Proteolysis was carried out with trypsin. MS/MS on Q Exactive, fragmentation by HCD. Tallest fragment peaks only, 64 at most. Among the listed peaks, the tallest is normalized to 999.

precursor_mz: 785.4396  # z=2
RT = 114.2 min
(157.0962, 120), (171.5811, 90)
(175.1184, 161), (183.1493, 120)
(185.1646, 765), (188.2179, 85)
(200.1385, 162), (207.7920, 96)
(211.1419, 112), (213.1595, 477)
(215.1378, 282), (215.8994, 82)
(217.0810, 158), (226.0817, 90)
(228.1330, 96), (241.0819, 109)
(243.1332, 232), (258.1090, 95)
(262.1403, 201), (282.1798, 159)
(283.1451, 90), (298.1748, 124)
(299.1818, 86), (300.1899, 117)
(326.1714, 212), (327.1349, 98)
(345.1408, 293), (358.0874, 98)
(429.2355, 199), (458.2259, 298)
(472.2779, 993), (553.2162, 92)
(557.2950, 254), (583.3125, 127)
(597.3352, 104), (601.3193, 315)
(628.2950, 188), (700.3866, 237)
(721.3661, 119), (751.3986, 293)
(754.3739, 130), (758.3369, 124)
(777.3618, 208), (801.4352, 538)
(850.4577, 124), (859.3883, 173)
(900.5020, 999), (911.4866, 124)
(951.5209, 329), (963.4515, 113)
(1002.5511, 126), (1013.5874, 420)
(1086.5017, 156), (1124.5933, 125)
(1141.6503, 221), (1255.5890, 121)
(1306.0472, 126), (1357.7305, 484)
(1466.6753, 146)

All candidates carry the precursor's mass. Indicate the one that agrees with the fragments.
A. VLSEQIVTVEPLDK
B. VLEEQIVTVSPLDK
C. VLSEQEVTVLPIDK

Answer: A
Ion types: b and y; matched: 13 for A, 4 for B and 9 for C.

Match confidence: secure
Peaks accounted for: 262.1403 y2 | 472.2779 y4 | 601.3193 y5 | 700.3866 y6 | 801.4352 y7 | 900.5020 y8 | 1013.5874 y9 | 1141.6503 y10 | 1357.7305 y12 | 213.1595 b2 | 300.1899 b3 | 429.2355 b4 | 557.2950 b5 | 583.3125 y5-H2O | 282.1798 b3-H2O | 185.1646 a2 | 183.1493 int PL-CO | 211.1419 int PL | 217.0810 int SE | 258.1090 int EQ | 326.1714 int VEP | 345.1408 int SEQ | 458.2259 int LSEQ